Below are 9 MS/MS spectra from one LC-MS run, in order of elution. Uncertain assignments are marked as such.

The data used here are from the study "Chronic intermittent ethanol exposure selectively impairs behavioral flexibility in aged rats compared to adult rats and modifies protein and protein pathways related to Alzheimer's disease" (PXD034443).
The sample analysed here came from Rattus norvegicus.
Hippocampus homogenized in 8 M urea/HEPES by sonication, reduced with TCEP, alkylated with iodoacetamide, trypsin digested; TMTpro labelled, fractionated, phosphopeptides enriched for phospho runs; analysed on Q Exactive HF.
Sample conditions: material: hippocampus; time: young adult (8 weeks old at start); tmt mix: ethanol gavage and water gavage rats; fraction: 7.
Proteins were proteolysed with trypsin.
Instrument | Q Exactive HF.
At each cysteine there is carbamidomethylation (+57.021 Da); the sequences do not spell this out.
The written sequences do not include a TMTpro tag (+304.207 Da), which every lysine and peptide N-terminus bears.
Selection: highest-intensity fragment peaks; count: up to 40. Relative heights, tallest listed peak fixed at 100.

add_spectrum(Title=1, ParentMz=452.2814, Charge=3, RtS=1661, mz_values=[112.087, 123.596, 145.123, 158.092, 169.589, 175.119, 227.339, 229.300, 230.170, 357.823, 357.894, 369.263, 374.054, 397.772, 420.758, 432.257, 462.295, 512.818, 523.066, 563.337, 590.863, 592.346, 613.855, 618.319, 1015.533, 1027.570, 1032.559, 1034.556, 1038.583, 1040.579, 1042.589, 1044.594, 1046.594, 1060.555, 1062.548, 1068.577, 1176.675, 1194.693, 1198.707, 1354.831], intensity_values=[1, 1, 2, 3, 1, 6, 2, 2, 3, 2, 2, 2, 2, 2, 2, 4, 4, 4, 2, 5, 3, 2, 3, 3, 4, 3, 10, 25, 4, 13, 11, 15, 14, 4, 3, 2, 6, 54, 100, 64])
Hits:
1) KGETVGR (75%)
Peaks accounted for:
m/z 175.119: y1
m/z 432.257: y4
m/z 618.319: y6
m/z 369.263: b1(2+)
m/z 397.772: b2(2+)
m/z 462.295: b3(2+)
m/z 512.818: b4(2+)
m/z 590.863: b6(2+)
m/z 158.092: y1-NH3
m/z 1354.831: p
m/z 112.087: R-NH3 immonium

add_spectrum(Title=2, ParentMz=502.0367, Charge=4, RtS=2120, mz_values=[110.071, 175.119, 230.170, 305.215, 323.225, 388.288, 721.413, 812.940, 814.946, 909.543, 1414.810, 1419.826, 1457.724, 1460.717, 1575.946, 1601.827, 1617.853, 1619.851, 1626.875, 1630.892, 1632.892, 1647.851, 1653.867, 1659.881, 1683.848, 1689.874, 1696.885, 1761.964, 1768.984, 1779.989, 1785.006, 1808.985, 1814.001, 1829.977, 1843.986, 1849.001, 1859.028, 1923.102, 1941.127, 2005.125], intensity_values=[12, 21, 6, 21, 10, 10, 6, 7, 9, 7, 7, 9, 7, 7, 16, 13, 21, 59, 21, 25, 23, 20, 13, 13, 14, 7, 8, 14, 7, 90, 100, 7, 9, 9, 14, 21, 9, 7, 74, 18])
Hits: unidentified

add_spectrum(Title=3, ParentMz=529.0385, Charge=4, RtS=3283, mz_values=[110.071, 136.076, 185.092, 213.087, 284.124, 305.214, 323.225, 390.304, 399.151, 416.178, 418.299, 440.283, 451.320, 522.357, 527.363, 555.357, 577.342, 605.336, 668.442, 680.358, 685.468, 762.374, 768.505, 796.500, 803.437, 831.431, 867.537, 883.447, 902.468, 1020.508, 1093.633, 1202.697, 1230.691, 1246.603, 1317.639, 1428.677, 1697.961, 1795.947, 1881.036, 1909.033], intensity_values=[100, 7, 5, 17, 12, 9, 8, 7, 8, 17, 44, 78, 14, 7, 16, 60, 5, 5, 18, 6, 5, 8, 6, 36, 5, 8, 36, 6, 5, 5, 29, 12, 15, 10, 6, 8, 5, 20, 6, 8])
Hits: not identified

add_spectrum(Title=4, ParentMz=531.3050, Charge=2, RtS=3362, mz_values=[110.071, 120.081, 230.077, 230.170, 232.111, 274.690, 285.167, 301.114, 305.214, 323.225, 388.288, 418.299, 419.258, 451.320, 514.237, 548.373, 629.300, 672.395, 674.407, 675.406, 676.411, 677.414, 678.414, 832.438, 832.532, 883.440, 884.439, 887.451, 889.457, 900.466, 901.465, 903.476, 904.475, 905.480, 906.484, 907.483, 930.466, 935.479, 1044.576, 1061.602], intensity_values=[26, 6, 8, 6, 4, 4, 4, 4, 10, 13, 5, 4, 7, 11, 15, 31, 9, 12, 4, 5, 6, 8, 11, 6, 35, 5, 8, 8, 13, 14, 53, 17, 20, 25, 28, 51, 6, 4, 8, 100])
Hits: no reliable match

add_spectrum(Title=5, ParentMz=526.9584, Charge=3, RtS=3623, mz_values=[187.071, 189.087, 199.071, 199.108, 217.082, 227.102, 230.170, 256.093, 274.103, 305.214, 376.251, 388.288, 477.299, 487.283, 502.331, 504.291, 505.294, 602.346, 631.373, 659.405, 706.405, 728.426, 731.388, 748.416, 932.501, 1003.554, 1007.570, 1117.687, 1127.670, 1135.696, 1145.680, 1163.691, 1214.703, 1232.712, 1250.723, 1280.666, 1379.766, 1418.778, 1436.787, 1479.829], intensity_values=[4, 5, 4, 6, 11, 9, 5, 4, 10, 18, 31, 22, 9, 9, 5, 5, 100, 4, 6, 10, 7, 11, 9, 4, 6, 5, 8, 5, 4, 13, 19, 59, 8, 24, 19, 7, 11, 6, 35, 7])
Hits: unknown

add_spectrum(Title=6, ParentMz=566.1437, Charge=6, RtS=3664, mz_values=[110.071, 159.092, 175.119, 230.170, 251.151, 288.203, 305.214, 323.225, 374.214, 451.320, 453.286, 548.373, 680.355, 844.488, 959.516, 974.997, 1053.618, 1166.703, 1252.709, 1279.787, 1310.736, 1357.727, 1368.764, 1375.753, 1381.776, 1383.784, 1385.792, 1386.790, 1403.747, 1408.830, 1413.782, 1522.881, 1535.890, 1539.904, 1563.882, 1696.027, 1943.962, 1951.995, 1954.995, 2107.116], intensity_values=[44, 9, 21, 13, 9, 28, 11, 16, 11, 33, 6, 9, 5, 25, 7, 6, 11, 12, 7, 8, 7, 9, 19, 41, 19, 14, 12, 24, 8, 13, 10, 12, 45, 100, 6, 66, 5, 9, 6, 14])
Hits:
1) LHHVSSLAWLDEHTLVTTSHDASVK (35%)
Peaks accounted for:
m/z 451.320: y1
m/z 1943.962: y15
m/z 1563.882: b11
m/z 110.071: H immonium
m/z 159.092: W immonium
m/z 305.214: cleaved tag

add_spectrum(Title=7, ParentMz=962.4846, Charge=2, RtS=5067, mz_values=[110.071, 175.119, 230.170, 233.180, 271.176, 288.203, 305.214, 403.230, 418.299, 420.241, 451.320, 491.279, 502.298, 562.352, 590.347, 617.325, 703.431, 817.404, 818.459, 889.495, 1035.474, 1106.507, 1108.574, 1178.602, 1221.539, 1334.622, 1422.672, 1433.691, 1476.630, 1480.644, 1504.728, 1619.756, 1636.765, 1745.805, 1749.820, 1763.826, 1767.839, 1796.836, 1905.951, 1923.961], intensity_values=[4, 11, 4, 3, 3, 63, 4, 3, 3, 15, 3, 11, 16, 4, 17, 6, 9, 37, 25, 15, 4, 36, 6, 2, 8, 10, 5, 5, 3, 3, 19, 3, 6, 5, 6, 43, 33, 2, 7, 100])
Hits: no confident match

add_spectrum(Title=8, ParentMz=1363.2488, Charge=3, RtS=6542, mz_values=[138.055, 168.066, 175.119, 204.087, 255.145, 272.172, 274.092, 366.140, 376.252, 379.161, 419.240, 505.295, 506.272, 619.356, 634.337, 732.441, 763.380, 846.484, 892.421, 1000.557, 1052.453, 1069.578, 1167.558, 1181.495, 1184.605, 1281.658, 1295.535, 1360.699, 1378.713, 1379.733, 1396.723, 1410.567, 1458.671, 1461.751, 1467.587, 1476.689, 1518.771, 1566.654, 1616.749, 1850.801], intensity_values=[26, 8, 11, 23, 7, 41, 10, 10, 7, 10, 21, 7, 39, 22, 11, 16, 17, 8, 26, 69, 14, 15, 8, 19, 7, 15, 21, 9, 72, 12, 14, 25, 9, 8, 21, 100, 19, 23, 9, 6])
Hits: no peptide assigned

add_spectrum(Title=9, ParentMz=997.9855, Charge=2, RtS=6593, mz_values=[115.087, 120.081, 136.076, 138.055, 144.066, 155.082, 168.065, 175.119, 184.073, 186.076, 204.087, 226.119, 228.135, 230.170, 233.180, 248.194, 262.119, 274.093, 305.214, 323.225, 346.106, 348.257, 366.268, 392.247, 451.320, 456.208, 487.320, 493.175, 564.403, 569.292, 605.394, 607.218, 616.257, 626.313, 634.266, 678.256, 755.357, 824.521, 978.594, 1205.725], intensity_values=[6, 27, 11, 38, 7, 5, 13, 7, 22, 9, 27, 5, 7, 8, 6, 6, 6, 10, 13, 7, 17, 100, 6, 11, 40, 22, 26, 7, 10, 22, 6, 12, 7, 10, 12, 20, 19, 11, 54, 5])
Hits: none found